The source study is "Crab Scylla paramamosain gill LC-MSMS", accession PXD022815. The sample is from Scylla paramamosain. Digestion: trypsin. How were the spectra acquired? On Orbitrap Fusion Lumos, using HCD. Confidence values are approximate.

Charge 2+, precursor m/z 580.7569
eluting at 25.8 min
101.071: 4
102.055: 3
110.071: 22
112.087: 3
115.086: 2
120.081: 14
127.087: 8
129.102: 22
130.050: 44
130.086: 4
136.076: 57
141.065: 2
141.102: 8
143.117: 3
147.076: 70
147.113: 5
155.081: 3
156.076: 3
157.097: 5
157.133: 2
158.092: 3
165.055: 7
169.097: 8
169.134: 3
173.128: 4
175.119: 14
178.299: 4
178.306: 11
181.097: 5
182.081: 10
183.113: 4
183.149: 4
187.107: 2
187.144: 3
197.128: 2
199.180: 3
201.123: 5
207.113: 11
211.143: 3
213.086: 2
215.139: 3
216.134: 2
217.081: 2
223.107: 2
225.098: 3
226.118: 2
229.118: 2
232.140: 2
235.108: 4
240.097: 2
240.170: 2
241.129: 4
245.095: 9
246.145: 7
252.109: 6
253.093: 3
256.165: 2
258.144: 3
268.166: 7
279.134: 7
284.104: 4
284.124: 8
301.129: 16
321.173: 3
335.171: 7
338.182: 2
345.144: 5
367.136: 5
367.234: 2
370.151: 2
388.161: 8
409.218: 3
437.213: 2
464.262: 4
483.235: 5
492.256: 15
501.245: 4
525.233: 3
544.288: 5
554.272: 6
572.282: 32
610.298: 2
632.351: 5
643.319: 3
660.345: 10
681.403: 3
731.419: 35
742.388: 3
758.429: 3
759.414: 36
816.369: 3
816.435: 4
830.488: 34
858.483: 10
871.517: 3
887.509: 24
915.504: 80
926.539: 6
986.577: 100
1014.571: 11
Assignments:
  110.071 Imm-H
  136.076 Imm-Y
  182.081 y1
  301.129 b2
  335.171 b6++
  345.144 y2
  370.151 b3-H2O
  388.161 b3
  483.235 b4-H2O
  501.245 b4
  525.233 y4-CH4SO
  544.288 a5
  554.272 b5-H2O
  572.282 b5
  816.369 b7
Best candidate: YHSLAPM(ox)YY
Confidence: 95%
PTMs: oxidation on M7
Theoretical neutral mass: 1159.5008 Da
Error: -1.4 ppm
Matched intensity: 19%
Taxon: Scylla paramamosain
Residues whose order the peaks leave open: Y1-H2